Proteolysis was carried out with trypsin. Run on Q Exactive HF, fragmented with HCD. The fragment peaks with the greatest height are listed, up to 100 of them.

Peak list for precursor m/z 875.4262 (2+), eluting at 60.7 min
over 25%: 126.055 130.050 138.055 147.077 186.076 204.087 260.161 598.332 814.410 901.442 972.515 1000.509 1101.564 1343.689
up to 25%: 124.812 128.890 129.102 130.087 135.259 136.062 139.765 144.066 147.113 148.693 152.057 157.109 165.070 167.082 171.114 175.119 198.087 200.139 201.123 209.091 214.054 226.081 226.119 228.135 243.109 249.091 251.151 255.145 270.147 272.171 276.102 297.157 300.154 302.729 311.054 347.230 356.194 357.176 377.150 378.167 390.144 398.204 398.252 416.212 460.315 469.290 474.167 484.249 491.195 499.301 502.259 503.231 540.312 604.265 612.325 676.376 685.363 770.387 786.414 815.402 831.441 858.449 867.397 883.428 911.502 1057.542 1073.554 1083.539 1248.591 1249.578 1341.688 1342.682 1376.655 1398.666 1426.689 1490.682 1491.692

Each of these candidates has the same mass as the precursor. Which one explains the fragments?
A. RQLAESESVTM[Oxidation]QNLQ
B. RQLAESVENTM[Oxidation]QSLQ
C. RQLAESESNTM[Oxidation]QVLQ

A (RQLAESESVTM[Oxidation]QNLQ).

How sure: 0.99
Fragment matches: 130.050: y1-NH3, 147.077: y1, 260.161: y2, 356.194: y3-H2O, 357.176: y3-NH3, 377.150: internal-TM[Oxidation]Q, 390.144: internal-M[Oxidation]QN, 398.252: b3, 469.290: b4, 491.195: internal-TM[Oxidation]QN, 502.259: y4, 503.231: internal-M[Oxidation]QNL, 598.332: b5, 685.363: b6, 786.414: a7, 814.410: b7, 883.428: b8-H2O, 901.442: b8, 972.515: a9, 1000.509: b9, 1073.554: a10, 1083.539: b10-H2O, 1101.564: b10, 1248.591: b11, 1376.655: b12, 1426.689: b13-CH4SO, 1490.682: b13, 1491.692: b13 isotope